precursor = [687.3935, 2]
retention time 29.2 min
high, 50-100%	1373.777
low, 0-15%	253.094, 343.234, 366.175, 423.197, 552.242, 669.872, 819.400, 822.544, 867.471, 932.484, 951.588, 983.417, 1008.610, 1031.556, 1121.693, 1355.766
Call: DHLGEPVALVPVK
Probability correct: 0.99
Also possible: nothing close
PTMs: none | Elemental formula: C63H104N16O18 | Calculated monoisotopic mass: 1372.7715 Da | Error: +0.7 ppm | Share of listed intensity explained: 93% | Backbone bonds with an ion: 7 of 12 | Residues whose order the peaks leave open: D1-H2, P6-A8, P11-K13
Explained peaks: 253.09: b2 | 343.23: y3 | 366.18: b3 | 423.20: b4 | 552.24: b5 | 819.40: b8 | 822.54: y8 | 932.48: b9 | 951.59: y9 | 1008.61: y10 | 1031.56: b10 | 1121.69: y11 | 1373.78: prec

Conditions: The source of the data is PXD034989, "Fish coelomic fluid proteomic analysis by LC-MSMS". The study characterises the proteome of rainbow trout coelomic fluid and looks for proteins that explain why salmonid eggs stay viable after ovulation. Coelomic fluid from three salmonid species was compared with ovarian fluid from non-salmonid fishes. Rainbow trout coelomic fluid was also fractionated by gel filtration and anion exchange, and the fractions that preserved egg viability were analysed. Experimental condition: organism: Oncorhynchus mykiss. The protease used was trypsin. Which instrument? timsTOF Pro.